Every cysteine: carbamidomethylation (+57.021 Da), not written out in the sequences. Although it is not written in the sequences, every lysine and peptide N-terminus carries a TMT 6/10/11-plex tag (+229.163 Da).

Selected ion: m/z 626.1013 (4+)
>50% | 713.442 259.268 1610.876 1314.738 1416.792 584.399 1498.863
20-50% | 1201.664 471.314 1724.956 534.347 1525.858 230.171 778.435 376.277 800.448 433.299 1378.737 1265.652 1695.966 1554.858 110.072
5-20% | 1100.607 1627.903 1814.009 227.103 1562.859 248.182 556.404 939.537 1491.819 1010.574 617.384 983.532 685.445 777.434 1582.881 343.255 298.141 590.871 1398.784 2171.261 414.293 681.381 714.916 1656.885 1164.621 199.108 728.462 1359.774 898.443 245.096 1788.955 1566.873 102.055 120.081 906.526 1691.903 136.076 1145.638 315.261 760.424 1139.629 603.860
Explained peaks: nothing assigned
ID: unassigned

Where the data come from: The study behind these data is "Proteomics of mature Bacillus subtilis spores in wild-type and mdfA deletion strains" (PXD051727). Sample organism: Bacillus subtilis PY79. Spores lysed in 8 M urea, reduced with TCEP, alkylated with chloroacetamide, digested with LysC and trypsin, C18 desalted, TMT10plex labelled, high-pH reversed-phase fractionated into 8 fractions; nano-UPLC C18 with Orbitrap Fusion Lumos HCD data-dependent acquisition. Recorded for this sample: strain: PY79; material: mature spores; extract: high pH reversed-phase peptide fraction; fraction: 6. The digest was prepared with trypsin.